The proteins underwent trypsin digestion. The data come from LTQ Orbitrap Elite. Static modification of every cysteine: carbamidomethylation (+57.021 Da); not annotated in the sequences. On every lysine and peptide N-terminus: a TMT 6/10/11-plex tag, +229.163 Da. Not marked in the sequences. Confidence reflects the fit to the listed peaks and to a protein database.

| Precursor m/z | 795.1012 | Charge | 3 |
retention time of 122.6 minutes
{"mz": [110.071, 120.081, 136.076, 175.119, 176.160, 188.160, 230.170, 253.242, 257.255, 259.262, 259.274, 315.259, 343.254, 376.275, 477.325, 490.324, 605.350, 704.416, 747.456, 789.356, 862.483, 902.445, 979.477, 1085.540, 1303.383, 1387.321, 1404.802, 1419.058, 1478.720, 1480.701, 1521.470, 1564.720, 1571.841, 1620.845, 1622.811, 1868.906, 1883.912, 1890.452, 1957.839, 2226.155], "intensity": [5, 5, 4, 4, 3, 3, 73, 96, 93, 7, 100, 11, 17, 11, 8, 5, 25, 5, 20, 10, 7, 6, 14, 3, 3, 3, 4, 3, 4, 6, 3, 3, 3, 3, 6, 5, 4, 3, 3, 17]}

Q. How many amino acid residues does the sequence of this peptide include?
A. The peptide is 15 residues long.

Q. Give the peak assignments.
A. 376.28 y1 | 477.33 y2 | 747.46 y5 | 862.48 y6 | 343.25 b1 | 490.32 b2 | 605.35 b3 | 704.42 b4 | 979.48 b6 | 315.26 a1 | 120.08 F immonium | 230.17 tag ion

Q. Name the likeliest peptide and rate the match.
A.
1) IFDVCDANKDGNVTK (0.99)

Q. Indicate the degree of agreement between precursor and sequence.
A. theoretical_mz=795.1013; error=-0.2 ppm.

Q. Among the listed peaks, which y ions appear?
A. y1, y2, y5 and y6.